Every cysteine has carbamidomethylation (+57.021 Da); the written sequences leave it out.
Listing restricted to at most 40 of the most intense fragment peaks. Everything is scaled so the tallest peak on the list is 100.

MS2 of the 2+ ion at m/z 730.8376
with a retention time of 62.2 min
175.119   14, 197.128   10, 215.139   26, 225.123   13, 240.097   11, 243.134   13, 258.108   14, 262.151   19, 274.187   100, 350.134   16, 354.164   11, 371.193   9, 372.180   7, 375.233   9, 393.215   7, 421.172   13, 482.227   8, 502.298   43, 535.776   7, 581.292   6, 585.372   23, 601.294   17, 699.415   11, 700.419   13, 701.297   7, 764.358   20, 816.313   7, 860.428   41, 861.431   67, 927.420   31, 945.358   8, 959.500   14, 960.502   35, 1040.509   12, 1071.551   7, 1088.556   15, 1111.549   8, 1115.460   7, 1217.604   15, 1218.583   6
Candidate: DAYALYYPAEER
Match probability: 99%
Modifications: none
Monoisotopic mass: 1459.6620 Da
Mass error: -0.9 ppm
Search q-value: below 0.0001
Protein match: Pituitary adenylate cyclase-activating polypeptide (ADCYAP1, Q29W19)
Position in protein: 70-81
Protein's organism: Bos taurus
Residues the ladder does not order: D1-Y3, P8-E11
Peak assignments:
mz,ion
175.12,y1
601.29,y5
764.36,y6
927.42,y7
1040.51,y8
1111.55,y9
350.13,b3
421.17,b4

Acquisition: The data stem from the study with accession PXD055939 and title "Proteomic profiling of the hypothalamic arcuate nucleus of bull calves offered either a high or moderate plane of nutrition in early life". Sample: Bos taurus. Sample conditions: material: hypothalamic arcuate nucleus. Protease used: trypsin. Acquisition details: instrument Q Exactive HF, fragmentation HCD.